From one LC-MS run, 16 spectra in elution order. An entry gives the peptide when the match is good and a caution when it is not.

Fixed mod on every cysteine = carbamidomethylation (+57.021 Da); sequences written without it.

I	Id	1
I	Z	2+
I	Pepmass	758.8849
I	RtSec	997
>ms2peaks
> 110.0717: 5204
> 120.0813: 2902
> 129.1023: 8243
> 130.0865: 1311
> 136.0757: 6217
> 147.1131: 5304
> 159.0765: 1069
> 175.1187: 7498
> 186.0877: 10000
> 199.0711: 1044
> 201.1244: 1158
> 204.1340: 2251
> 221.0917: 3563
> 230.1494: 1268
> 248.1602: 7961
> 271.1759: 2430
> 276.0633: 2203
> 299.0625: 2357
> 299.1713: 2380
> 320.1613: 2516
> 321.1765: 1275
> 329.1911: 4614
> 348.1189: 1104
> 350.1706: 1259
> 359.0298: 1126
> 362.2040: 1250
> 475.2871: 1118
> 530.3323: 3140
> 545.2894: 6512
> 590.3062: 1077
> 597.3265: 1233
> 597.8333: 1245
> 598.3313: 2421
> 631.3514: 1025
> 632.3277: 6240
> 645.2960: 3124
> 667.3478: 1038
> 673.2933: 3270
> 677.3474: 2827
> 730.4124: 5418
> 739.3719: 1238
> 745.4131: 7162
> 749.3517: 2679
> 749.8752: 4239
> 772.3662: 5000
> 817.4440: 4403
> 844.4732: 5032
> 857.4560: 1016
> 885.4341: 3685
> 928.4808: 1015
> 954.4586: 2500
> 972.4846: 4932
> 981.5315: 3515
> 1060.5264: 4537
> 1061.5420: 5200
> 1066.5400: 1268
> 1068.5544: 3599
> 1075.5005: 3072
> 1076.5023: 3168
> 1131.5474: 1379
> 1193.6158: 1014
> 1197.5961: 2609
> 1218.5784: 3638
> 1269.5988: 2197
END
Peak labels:
y1	147.1131
y2	248.1602
y5	545.2894
y6	632.3277
y7	745.4131
y8	844.4732
y9	981.5315
y10	1068.5544
y11	1197.5961
y13++	677.3474
b2	221.0917
b3	320.1613
b6	673.2933
b7	772.3662
b8	885.4341
b9	972.4846
b12	1269.5988
y1-H2O	129.1023
y1-NH3	130.0865
y2-H2O	230.1494
y11-H2O++	590.3062
b9-H2O	954.4586
a6	645.2960
a8	857.4560
precursor-H2O++	749.8752
internal-LS	201.1244
Imm-H	110.0717
Imm-Y	136.0757
Top hit: YGVESHVLSPAETK [very high]
Modifications: none | Error: -1.1 ppm | Explained intensity: 54% | Cleavages seen: 11 of 13 | Taxon: Homo sapiens

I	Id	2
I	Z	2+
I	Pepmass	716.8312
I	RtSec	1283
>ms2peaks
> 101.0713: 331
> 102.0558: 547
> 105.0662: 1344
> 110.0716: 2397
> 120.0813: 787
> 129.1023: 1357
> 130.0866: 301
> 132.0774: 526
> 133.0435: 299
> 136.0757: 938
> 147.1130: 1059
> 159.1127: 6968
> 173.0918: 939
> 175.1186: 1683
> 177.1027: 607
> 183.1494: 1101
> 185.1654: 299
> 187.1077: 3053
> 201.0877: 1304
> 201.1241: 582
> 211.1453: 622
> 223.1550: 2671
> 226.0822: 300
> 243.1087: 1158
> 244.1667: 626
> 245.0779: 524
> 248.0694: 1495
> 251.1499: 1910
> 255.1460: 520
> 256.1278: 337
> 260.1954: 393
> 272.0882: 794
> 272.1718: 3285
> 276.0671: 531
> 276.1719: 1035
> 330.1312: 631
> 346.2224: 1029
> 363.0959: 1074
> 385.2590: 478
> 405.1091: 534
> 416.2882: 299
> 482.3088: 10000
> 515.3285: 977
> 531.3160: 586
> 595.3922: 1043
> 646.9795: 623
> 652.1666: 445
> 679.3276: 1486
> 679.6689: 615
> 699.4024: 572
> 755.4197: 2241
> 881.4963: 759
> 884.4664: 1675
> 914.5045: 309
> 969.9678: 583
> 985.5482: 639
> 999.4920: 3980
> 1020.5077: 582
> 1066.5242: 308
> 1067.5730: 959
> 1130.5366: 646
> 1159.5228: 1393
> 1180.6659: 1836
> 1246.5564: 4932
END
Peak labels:
y1	175.1186
y2	272.1718
y3	385.2590
y4	482.3088
y5	595.3922
y6	755.4197
y7	884.4664
y8	999.4920
y9	1159.5228
y10	1246.5564
b2	187.1077
y2-NH3	255.1460
b3-H2O	256.1278
a2	159.1127
internal-IP-CO	183.1494
internal-IP	211.1453
internal-DE	245.0779
internal-SC	248.0694
internal-CD	276.0671
internal-SCD	363.0959
internal-CDE	405.1091
Imm-E	102.0558
Imm-C(cam)	133.0435
Top hit: SVSCDECIPLPR [very high]
Modifications: only the fixed ones | Error: -0.6 ppm | Explained intensity: 58% | Cleavages seen: 10 of 11 | Taxon: Homo sapiens

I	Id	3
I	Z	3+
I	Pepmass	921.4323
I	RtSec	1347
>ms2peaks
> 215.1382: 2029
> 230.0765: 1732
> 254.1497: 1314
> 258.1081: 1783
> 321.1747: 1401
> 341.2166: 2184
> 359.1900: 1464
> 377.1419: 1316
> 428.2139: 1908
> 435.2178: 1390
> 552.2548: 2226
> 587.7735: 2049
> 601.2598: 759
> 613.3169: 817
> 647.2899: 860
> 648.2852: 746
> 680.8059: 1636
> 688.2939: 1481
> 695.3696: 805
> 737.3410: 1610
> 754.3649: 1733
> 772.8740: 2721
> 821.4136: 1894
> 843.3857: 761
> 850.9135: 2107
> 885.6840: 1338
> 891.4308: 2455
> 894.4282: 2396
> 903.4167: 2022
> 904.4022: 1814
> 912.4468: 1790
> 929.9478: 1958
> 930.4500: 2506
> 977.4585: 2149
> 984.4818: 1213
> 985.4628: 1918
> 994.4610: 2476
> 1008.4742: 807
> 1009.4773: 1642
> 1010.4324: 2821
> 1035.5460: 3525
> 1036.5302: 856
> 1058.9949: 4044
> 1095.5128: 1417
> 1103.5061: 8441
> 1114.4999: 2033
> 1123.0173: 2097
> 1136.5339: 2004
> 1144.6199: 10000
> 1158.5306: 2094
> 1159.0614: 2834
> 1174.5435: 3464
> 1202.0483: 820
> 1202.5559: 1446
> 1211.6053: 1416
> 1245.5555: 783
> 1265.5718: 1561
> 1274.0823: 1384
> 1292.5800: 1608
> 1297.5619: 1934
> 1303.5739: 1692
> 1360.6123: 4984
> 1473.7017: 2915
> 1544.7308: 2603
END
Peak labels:
y6	754.3649
y7	891.4308
y9	1103.5061
y9++	552.2548
y10	1174.5435
y10++	587.7735
y11	1303.5739
y12	1360.6123
y12++	680.8059
y13	1473.7017
y13++	737.3410
y14	1544.7308
y14++	772.8740
y16++	850.9135
y17++	894.4282
y18++	929.9478
y19++	994.4610
y20++	1058.9949
y21++	1123.0173
y22++	1158.5306
y23++	1202.0483
y24++	1245.5555
y25++	1274.0823
b2	215.1382
b4	359.1900
b9	903.4167
y19-H2O++	985.4628
y21-NH3++	1114.4999
y25-NH3++	1265.5718
b3-H2O	254.1497
b5-H2O	428.2139
internal-QE	258.1081
internal-GVAL	341.2166
y18++ isotope	930.4500
y23++ isotope	1202.5559
Top hit: LTGSSAQEEASGVALGEAPDHSYESLR selected as M+1 [high]
Modifications: none | Explained intensity: 60% | Cleavages seen: 18 of 26 | Taxon: Homo sapiens

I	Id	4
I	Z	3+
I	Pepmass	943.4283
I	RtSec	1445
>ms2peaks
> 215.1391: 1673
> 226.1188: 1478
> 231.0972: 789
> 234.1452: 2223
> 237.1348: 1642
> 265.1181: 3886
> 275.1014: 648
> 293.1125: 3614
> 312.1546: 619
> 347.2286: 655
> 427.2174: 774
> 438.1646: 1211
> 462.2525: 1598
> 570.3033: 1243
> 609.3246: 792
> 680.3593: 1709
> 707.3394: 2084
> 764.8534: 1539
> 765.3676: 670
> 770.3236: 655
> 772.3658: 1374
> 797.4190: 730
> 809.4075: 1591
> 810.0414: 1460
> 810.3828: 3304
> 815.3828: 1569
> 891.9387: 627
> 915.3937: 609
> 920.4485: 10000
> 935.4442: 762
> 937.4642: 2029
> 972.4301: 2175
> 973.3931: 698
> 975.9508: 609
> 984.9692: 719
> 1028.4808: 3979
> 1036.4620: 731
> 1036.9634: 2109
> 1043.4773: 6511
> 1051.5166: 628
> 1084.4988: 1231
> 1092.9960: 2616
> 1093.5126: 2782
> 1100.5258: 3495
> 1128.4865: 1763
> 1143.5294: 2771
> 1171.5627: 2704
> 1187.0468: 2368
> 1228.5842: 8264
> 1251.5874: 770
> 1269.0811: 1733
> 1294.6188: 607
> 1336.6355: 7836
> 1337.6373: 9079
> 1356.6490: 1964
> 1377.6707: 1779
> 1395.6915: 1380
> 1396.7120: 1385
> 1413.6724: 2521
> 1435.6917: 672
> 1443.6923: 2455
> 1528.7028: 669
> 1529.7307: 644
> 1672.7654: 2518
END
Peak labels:
y4	570.3033
y6	772.3658
y9	1043.4773
y10	1171.5627
y12	1356.6490
y13	1413.6724
y13++	707.3394
y14	1528.7028
y14++	764.8534
y15++	815.3828
y17++	920.4485
y18++	984.9692
y19++	1028.4808
y20++	1092.9960
y21++	1143.5294
y22++	1187.0468
b2	293.1125
y18-H2O++	975.9508
y20-NH3++	1084.4988
b2-H2O	275.1014
b3-H2O	438.1646
a2	265.1181
internal-LT	215.1391
internal-TE	231.0972
internal-SEPL	427.2174
Top hit: EYYSTESEPLTN[+0.9840]GGQKPSSSDTFFR [high]
Modifications: deamidation on N12 | Error: +6.0 ppm | Explained intensity: 44% | Cleavages seen: 15 of 24 | Taxon: Homo sapiens

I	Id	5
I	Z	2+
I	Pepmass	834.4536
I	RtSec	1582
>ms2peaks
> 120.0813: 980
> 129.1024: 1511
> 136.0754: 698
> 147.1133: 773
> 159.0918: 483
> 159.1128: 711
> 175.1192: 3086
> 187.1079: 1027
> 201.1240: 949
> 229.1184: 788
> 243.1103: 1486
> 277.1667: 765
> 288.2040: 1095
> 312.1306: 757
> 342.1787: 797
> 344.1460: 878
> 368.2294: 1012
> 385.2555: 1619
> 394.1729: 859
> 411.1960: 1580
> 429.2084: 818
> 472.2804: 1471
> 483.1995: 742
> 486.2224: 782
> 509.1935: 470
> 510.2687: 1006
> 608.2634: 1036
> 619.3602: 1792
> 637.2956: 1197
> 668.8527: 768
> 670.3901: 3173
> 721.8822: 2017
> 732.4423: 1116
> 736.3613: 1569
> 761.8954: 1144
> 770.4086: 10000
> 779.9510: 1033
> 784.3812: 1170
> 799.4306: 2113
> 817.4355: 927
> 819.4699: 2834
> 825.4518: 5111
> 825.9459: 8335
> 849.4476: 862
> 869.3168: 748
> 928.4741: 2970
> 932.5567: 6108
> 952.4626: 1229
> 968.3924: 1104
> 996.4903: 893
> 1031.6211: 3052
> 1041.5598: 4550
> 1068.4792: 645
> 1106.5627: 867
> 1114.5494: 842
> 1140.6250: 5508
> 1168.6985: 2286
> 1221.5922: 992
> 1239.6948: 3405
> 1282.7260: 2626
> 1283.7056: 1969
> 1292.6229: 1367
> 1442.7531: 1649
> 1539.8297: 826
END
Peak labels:
y1	175.1192
y2	288.2040
y3	385.2555
y5	619.3602
y6	732.4423
y7	819.4699
y8	932.5567
y9	1031.6211
y10	1168.6985
y11	1282.7260
y12	1442.7531
y12++	721.8822
y13	1539.8297
y13++	770.4086
b5	637.2956
b6	736.3613
b7	849.4476
y3-NH3	368.2294
y13-NH3++	761.8954
b4-NH3	483.1995
precursor-H2O++	825.4518
precursor-NH3++	825.9459
internal-LS	201.1240
internal-PCNH	509.1935
internal-PCNHV	608.2634
Imm-F	120.0813
Top hit: KPCNHVLSLSFPIR [very high]
Modifications: only the fixed ones | Error: -3.0 ppm | Explained intensity: 54% | Cleavages seen: 12 of 13

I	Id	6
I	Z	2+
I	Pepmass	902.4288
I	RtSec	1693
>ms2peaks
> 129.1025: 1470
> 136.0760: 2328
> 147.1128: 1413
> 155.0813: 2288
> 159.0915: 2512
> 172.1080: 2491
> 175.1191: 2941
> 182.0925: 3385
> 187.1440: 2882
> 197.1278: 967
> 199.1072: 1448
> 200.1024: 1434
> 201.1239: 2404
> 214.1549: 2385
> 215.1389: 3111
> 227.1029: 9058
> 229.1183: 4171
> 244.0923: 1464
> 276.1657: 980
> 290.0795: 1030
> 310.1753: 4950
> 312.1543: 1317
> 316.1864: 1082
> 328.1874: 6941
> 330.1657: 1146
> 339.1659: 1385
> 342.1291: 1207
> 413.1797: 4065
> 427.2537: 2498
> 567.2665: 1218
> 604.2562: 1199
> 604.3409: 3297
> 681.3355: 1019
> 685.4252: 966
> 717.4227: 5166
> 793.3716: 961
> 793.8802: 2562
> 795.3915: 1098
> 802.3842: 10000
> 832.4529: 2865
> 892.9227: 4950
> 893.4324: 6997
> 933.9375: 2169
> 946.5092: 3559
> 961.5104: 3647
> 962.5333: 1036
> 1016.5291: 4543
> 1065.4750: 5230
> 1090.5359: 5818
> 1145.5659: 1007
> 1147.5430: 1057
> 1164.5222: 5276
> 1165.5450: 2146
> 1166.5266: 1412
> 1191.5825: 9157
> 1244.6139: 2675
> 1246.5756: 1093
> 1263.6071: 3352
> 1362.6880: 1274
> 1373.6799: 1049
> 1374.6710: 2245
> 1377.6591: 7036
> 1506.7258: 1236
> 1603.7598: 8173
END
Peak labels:
y1	175.1191
y2	276.1657
y5	604.3409
y6	717.4227
y7	832.4529
y9	1090.5359
y10	1191.5825
y11	1377.6591
y13	1603.7598
y13++	802.3842
b2	200.1024
y13-H2O++	793.3716
b2-H2O	182.0925
a2	172.1080
precursor-H2O++	892.9227
internal-LT-CO	187.1440
internal-LT-H2O	197.1278
internal-PE-CO	199.1072
internal-LS	201.1239
internal-LT	215.1389
internal-PE	227.1029
internal-DL	229.1183
internal-PEW	413.1797
Imm-W	159.0915
y13-H2O++ isotope	793.8802
precursor-H2O++ isotope	893.4324
Top hit: QAPEWTEEDLSQLTR selected as M+1 [high]
Modifications: none | Explained intensity: 57% | Cleavages seen: 9 of 14 | Taxon: Homo sapiens

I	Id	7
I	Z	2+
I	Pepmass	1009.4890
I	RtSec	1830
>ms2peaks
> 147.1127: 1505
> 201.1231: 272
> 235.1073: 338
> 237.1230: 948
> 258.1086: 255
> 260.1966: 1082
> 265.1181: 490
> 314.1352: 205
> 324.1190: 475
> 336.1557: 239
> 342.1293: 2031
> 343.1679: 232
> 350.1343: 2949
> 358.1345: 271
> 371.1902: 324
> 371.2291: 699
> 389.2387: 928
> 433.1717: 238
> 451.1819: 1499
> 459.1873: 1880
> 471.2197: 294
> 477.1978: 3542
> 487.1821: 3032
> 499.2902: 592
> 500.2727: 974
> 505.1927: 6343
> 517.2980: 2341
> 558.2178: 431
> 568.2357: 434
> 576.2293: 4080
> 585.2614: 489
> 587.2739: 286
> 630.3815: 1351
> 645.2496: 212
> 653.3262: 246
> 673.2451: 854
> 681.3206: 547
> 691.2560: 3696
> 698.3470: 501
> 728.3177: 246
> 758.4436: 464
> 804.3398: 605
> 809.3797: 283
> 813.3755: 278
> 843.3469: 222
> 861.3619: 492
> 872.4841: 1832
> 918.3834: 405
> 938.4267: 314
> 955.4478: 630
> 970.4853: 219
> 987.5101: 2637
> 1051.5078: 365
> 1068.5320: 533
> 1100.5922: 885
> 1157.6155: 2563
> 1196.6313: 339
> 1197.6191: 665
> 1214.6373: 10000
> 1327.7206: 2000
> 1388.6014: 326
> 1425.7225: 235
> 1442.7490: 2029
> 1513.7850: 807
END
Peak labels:
y1	147.1127
y2	260.1966
y3	389.2387
y4	517.2980
y5	630.3815
y6	758.4436
y7	872.4841
y8	987.5101
y9	1100.5922
y10	1157.6155
y11	1214.6373
y12	1327.7206
y13	1442.7490
y14	1513.7850
b3	342.1293
b4	505.1927
b5	576.2293
b6	691.2560
b7	804.3398
b8	861.3619
b9	918.3834
b13	1388.6014
y3-H2O	371.2291
y4-H2O	499.2902
y4-NH3	500.2727
y8-NH3	970.4853
y11-H2O	1196.6313
y11-NH3	1197.6191
y13-NH3	1425.7225
b3-H2O	324.1190
b4-H2O	487.1821
b5-H2O	558.2178
b6-H2O	673.2451
b8-H2O	843.3469
a3	314.1352
a4	477.1978
internal-YA	235.1073
internal-TY-CO	237.1230
internal-QE	258.1086
internal-TY	265.1181
internal-TYA	336.1557
internal-YAD	350.1343
internal-DNQ	358.1345
internal-IQE	371.1902
internal-TYAD	451.1819
internal-LDNQ	471.2197
Top hit: [-17.0265]-QETYADIGGLDNQIQEIK [very high]
Modifications: cyclisation to pyroglutamate on the N-terminus | Error: -0.3 ppm | Explained intensity: 90% | Cleavages seen: 15 of 17 | Taxon: Homo sapiens

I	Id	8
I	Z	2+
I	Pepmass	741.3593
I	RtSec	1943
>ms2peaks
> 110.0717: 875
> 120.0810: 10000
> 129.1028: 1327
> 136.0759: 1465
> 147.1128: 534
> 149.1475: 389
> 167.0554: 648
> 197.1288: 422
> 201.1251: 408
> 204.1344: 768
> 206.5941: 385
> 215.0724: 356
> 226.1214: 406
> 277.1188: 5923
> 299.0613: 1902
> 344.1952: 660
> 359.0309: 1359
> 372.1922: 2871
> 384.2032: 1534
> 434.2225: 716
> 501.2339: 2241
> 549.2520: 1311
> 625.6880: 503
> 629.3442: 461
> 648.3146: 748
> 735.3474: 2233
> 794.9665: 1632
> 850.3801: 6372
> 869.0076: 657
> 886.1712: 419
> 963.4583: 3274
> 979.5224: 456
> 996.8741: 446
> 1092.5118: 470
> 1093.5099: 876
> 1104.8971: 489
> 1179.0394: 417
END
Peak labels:
y1	147.1128
y2	204.1344
y4	434.2225
y5	549.2520
y6	648.3146
y7	735.3474
y8	850.3801
y9	963.4583
y10	1092.5118
y1-H2O	129.1028
b3-NH3	372.1922
b4-NH3	501.2339
internal-FE	277.1188
Imm-F	120.0810
y10 isotope	1093.5099
Top hit: QLFEIDSVDTEGK selected as M+1 [moderate]; Q[+0.9840]LFEIDSVDTEGK [very low]
Taxon: Homo sapiens

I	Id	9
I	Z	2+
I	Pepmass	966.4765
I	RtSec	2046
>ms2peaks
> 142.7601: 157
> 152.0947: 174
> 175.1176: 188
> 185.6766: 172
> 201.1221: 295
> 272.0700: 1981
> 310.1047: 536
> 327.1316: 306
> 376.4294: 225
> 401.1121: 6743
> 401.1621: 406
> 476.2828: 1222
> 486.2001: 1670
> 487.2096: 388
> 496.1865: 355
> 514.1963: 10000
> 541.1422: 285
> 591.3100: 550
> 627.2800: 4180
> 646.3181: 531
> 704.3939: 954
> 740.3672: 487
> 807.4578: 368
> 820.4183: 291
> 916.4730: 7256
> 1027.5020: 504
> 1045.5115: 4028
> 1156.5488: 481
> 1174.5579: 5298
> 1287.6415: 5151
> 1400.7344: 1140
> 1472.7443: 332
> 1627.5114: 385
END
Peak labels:
y1	175.1176
y4	476.2828
y5	591.3100
y6	704.3939
y8	916.4730
y9	1045.5115
y10	1174.5579
y11	1287.6415
y12	1400.7344
y9-H2O	1027.5020
y10-H2O	1156.5488
b2-NH3	272.0700
b3-NH3	401.1121
b4-NH3	514.1963
b5-NH3	627.2800
b6-NH3	740.3672
Top hit: QCELLLEEPDLDSTIR selected as M+1 [high]
Modifications: only the fixed ones | Explained intensity: 88% | Cleavages seen: 9 of 15 | Taxon: Homo sapiens

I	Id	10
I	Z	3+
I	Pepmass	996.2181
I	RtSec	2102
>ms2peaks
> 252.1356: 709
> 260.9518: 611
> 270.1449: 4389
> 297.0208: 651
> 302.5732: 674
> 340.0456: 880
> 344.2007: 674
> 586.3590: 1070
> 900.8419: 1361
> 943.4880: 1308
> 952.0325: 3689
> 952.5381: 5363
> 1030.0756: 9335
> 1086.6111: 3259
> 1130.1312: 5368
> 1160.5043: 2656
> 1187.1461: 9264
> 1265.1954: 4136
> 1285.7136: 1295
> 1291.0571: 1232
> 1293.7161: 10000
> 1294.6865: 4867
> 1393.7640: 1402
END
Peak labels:
y17++	952.0325
y19++	1030.0756
y20++	1086.6111
y21++	1130.1312
y22++	1187.1461
y24++	1265.1954
y25++	1293.7161
y27++	1393.7640
b3-H2O	270.1449
y17++ isotope	952.5381
Top hit: LSSLGGVNSLGVSSLEHITHSLLGRPLSR [high]
Modifications: none | Error: -1.2 ppm | Explained intensity: 76% | Cleavages seen: 8 of 28 | Taxon: Homo sapiens

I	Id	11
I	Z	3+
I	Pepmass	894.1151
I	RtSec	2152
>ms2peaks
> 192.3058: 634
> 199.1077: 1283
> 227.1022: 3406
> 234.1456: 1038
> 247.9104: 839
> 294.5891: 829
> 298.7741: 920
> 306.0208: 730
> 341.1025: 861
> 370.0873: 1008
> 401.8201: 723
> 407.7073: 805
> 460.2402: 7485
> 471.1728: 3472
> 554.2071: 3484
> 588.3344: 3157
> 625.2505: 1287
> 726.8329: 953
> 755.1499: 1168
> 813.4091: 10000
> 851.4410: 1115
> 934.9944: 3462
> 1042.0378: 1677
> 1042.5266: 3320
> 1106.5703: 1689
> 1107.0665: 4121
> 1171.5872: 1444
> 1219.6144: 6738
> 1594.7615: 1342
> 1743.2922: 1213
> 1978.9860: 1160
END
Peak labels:
y2	234.1456
y4	460.2402
y5	588.3344
y16++	934.9944
y18++	1042.0378
y19++	1106.5703
y21++	1219.6144
y21+++	813.4091
internal-PEED	471.1728
y19++ isotope	1107.0665
Top hit: [+42.0106]-SLPEEDVAEIQHAEEFLIKPESK [high]
Modifications: acetylation on the N-terminus | Error: -1.7 ppm | Explained intensity: 60% | Cleavages seen: 7 of 22 | Taxon: Homo sapiens

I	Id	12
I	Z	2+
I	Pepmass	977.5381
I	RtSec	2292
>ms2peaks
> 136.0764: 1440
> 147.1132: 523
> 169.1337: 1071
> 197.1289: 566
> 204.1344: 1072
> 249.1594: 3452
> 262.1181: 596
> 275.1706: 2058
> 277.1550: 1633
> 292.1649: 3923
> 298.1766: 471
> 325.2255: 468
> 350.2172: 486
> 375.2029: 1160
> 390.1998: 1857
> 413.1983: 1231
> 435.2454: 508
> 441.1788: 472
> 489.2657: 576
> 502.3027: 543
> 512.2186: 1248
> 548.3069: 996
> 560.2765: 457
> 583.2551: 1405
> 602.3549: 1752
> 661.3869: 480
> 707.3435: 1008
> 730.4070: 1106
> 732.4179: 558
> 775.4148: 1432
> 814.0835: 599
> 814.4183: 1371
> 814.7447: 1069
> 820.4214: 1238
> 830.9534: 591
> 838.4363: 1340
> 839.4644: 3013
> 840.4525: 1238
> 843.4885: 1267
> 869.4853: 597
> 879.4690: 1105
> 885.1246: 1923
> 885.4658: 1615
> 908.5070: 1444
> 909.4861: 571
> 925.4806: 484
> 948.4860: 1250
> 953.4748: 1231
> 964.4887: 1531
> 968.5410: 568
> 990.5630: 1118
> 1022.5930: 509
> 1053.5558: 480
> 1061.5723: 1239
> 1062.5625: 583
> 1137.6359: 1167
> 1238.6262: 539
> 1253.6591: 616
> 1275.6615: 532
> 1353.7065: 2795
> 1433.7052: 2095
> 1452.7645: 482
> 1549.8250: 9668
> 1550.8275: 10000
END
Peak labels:
y1	147.1132
y2	204.1344
y3	275.1706
y4	390.1998
y5	489.2657
y6	602.3549
y7	730.4070
y8	843.4885
y9	990.5630
y10	1137.6359
y12	1353.7065
y13	1452.7645
y14	1549.8250
y14++	775.4148
y15++	839.4644
b2	277.1550
b4	502.3027
b14++	840.4525
y15-NH3++	830.9534
a2	249.1594
precursor-H2O++	968.5410
internal-PV-CO	169.1337
internal-PV	197.1289
internal-YK	292.1649
internal-PVT	298.1766
internal-KPV	325.2255
internal-PVTDFF	707.3435
Imm-Y	136.0764
y14 isotope	1550.8275
Top hit: IYKPVTDFFLQLVDAGK [very high]
Modifications: none | Error: +0.3 ppm | Explained intensity: 63% | Cleavages seen: 14 of 16 | Taxon: Homo sapiens

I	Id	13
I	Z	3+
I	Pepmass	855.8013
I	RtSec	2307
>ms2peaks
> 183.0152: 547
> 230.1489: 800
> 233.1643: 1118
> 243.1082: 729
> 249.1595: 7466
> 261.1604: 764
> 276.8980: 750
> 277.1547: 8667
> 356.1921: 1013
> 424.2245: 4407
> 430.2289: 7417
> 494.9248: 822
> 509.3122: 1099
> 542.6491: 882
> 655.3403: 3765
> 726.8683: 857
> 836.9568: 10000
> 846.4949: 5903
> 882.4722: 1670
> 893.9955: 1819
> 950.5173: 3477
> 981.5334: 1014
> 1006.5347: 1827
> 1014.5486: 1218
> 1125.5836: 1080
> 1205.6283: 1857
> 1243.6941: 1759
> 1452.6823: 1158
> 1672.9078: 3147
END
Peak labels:
y4	430.2289
y6	655.3403
y8	882.4722
y9	981.5334
y11	1205.6283
y16	1672.9078
y16++	836.9568
y18++	950.5173
y19++	1014.5486
b2	277.1547
b3	424.2245
a2	249.1595
internal-LF-CO	233.1643
internal-QN	243.1082
internal-LF	261.1604
internal-LQN	356.1921
Top hit: YLFLQNLPSALVSHVLNPQPGEK selected as M+1 [high]
Modifications: none | Explained intensity: 75% | Cleavages seen: 10 of 22 | Taxon: Homo sapiens

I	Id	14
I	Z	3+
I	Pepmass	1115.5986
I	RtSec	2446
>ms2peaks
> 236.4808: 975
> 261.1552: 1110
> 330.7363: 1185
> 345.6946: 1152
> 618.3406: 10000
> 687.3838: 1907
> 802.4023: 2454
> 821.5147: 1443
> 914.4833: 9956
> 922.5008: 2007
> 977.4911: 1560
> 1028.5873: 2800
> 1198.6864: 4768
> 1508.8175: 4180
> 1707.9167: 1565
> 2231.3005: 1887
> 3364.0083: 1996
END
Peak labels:
y2	261.1552
y6	687.3838
y7	802.4023
y9	1028.5873
y11	1198.6864
y13	1508.8175
b5	618.3406
b8	914.4833
b16	1707.9167
Top hit: RFQSVPAQPGQTSPLLQYFGILLDQGQLNK selected as M+1 [high]
Modifications: none | Explained intensity: 76% | Cleavages seen: 9 of 29 | Taxon: Homo sapiens

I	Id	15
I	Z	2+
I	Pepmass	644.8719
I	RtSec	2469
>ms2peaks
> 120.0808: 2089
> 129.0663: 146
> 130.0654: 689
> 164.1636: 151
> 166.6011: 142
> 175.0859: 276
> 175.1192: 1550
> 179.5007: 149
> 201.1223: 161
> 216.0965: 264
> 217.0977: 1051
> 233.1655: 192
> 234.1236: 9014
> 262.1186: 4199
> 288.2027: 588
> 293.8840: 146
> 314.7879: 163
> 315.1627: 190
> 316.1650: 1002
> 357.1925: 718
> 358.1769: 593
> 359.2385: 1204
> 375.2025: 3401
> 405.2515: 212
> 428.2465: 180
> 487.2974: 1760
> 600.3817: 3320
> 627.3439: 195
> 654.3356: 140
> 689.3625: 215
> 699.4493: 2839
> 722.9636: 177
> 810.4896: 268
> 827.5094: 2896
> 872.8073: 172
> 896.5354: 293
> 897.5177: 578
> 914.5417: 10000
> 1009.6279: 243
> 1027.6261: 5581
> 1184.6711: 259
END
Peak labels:
y1	175.1192
y2	288.2027
y3	359.2385
y4	487.2974
y5	600.3817
y6	699.4493
y7	827.5094
y8	914.5417
y9	1027.6261
b2	262.1186
b3	375.2025
b6	689.3625
y7-NH3	810.4896
y8-H2O	896.5354
y8-NH3	897.5177
b3-H2O	357.1925
b3-NH3	358.1769
a2	234.1236
internal-LS	201.1223
internal-SQ	216.0965
Imm-F	120.0808
Top hit: NFLSQVLQAIR [very high]
Modifications: none | Error: -0.5 ppm | Explained intensity: 90% | Cleavages seen: 9 of 10 | Taxon: Homo sapiens

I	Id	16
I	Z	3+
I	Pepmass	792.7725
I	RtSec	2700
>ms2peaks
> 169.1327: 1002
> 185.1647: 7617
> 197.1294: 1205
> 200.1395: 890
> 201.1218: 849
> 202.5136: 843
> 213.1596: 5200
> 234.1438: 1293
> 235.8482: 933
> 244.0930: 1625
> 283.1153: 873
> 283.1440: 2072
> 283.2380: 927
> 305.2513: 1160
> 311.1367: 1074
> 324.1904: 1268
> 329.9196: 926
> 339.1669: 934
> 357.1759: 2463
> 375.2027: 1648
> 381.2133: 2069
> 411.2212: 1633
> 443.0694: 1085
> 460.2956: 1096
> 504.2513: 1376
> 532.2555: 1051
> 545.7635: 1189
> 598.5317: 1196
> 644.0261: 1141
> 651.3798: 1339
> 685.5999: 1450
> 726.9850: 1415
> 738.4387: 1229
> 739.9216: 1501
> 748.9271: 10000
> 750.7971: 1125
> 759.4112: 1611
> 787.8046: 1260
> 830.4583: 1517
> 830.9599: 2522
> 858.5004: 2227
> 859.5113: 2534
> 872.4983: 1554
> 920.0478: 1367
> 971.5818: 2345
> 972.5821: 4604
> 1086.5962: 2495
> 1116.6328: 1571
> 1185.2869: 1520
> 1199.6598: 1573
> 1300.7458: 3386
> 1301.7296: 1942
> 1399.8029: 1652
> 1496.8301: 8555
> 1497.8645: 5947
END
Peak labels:
y2	234.1438
y3	381.2133
y6	759.4112
y7	872.4983
y8	971.5818
y9	1086.5962
y10	1199.6598
y11	1300.7458
y12	1399.8029
y13	1496.8301
y13++	748.9271
y14++	830.4583
b2	213.1596
y13-H2O++	739.9216
b3-H2O	324.1904
a2	185.1647
internal-PV-CO	169.1327
internal-PV	197.1294
internal-VT	201.1218
internal-EN	244.0930
internal-FY-CO	283.1440
internal-FY	311.1367
internal-ENL-H2O	339.1669
internal-ENL	357.1759
internal-NLF	375.2027
y14++ isotope	830.9599
y8 isotope	972.5821
Top hit: IVENLFYPVTLDVLHQIFSK selected as M+1 [high]
Modifications: none | Explained intensity: 64% | Cleavages seen: 12 of 19 | Taxon: Homo sapiens

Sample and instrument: Biological source: Homo sapiens. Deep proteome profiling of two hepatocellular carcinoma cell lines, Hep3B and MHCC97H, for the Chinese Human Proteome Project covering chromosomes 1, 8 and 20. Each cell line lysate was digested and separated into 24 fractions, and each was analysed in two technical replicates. Sample details: run type: fraction series; strain: Hep3B; material: cells; health: hepatocellular carcinoma; method: Q Exactive, data-dependent LC-MS/MS; fraction: fraction 23. Fragmentation: HCD.